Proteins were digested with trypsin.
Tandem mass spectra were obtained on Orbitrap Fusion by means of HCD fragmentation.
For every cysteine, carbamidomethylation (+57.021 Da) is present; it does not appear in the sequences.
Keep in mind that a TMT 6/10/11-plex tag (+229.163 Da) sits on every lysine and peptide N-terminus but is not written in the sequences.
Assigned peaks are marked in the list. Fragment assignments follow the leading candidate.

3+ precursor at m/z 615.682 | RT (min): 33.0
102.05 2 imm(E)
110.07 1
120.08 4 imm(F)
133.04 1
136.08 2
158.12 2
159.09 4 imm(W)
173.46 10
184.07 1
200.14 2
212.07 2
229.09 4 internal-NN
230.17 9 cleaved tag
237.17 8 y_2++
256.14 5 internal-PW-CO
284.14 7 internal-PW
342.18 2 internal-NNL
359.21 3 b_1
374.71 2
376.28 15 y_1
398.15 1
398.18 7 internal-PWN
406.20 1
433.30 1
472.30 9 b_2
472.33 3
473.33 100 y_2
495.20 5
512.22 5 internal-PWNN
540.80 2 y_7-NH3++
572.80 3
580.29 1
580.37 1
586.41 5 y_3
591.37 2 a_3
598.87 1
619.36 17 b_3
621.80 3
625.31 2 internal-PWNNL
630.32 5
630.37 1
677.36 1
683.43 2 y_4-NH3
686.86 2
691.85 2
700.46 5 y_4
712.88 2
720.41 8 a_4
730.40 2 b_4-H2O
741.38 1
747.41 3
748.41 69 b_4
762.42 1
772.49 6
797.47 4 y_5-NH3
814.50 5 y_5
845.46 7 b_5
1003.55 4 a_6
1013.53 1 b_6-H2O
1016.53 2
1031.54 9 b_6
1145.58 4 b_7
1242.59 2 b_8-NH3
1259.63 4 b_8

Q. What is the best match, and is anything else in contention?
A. ELFEPWNNLPK
Confidence: 0.99

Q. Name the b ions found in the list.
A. b1, b2, b3, b4, b5, b6, b7 and b8.

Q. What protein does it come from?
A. DNA dC->dU-editing enzyme APOBEC-3G (APOBEC3G, Q9HC16), residues 170 to 180.

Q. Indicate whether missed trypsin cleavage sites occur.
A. Zero missed sites.